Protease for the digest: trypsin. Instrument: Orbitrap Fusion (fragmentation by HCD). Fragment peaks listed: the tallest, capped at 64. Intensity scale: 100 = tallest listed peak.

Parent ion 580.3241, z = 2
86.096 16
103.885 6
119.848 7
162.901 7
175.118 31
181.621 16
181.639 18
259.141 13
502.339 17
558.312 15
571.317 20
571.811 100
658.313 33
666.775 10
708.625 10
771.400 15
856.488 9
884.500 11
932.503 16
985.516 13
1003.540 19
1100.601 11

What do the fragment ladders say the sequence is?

Precursor: m/z 580.3241; charge: 2+; neutral mass: 1158.634 Da.

y fragments, read from the C-terminus, starting with one water and one proton (19.018):
y1 175.118: +156.100 = R
y(n) 502.339: +327.221 = a stretch that the mass alone does not identify
y(n) 932.503: +430.164 = a stretch that the mass alone does not identify
y(n) 1003.540: +71.037 = A
Last y ion to whole peptide (MH+): 156.10 = R

b series | from N-terminus | start H+ (1.007):
b(n) 658.313: +657.306 = a stretch that the mass alone does not identify
b(n) 771.400: +113.087 = L/I
b(n) 884.500: +113.100 = L/I
What remains between the final b ion and the whole peptide (MH+, less water)? 257.13 = perhaps A + W, or E + K, or R + T (order unknown)

Across the two ladders, b 884.500 to the complement of y 175.118: 101.03 = T

Reading, N- to C-terminus: RA[430.164]LLTR (unresolved stretches are given as masses). Each L may be isoleucine.

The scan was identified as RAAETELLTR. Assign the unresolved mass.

AETE weighs 430.170, for the gap of 430.164.
Whole peptide: calculated 1158.636 Da, measured 1158.634.

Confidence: 99%
Peaks accounted for:
571.811  parent-17(2+)
658.313  b6
175.118  y1
571.317  parent-18(2+)
1003.540  y9
502.339  y4
932.503  y8
86.096  Imm-L/I
771.400  b7
259.141  y2-17
985.516  b9
884.500  b8
856.488  a8